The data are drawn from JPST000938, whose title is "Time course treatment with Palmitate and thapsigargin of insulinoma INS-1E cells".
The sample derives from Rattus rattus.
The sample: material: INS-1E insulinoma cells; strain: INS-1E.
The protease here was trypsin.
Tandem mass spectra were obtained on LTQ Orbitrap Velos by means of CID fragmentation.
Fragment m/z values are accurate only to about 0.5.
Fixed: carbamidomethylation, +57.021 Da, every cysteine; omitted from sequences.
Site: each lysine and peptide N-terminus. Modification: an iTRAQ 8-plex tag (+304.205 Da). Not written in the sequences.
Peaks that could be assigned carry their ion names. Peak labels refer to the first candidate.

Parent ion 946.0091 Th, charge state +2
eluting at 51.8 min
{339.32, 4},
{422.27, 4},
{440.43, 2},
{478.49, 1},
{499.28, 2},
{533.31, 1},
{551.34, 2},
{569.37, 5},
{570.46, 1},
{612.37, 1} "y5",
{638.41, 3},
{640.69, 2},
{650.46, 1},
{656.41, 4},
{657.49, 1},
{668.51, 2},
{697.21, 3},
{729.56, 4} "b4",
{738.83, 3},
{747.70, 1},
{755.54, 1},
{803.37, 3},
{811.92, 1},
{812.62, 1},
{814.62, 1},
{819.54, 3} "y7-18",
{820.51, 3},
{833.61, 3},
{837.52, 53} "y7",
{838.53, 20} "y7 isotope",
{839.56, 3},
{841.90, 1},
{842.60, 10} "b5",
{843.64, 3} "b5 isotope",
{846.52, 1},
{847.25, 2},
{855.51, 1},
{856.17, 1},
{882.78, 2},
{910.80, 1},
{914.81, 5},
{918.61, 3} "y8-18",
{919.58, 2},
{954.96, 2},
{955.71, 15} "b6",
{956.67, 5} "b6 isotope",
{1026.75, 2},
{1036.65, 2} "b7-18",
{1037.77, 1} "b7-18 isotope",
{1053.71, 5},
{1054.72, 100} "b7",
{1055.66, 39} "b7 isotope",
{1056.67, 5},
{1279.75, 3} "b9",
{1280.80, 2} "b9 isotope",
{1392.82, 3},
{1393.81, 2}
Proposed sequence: GHTEIIVPQLTESY
Estimated probability: 0.99
Lower-ranked matches: none in contention
Modifications: only the fixed ones; Chemical formula: C78[13C]7H135N20[15N]O27; Mass error: -0.3 ppm; Backbone bonds with an ion: 5 of 13; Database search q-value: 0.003; Observed mass: 1890.004 Da; Residues the ladder does not order: G1-E4, P8-Q9, L10-Y14